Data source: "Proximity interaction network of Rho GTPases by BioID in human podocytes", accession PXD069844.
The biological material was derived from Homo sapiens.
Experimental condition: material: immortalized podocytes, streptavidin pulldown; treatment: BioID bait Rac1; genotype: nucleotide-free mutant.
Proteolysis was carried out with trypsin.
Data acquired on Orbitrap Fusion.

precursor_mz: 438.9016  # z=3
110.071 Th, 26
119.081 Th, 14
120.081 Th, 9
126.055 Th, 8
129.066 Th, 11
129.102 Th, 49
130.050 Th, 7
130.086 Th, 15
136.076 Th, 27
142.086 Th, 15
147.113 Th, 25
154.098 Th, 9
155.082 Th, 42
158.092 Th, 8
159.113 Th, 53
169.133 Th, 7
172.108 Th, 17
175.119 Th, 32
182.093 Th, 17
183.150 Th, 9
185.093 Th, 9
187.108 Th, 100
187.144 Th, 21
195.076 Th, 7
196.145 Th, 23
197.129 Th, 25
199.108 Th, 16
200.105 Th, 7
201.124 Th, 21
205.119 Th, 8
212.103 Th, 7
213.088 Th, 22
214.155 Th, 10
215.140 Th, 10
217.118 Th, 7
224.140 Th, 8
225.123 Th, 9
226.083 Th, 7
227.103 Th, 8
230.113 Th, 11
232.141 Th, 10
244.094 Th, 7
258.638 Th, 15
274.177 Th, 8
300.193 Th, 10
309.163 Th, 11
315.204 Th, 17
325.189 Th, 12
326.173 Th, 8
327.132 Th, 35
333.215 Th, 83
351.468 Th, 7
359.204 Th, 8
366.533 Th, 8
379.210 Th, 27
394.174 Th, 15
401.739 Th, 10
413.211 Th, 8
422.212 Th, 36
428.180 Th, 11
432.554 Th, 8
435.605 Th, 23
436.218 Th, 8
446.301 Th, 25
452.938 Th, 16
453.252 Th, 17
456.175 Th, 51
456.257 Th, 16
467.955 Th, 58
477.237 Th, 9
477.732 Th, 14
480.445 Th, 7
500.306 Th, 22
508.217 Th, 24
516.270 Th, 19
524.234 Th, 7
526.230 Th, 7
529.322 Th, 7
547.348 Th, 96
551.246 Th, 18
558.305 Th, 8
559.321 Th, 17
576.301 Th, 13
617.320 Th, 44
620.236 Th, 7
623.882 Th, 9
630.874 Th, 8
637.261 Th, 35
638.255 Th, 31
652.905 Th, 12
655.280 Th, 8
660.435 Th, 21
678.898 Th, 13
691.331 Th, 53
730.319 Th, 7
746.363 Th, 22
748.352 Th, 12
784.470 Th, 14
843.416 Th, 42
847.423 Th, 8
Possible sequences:
* QAPDNEITIK(cm)K (more likely than not)
Ion assignments: 129.102 = y1-H2O; 130.086 = y1-NH3; 147.113 = y1; 172.108 = a2; 182.093 = b2-H2O; 200.105 = b2; 215.140 = y3-NH3²⁺; 274.177 = y4²⁺; 315.204 = y2-H2O; 327.132 = internal-PDN; 333.215 = y2; 394.174 = b4-H2O; 446.301 = y3; 456.175 = internal-PDNE; 508.217 = b5-H2O; 526.230 = b5; 547.348 = y4; 558.305 = y9²⁺; 637.261 = b6-H2O; 655.280 = b6; 660.435 = y5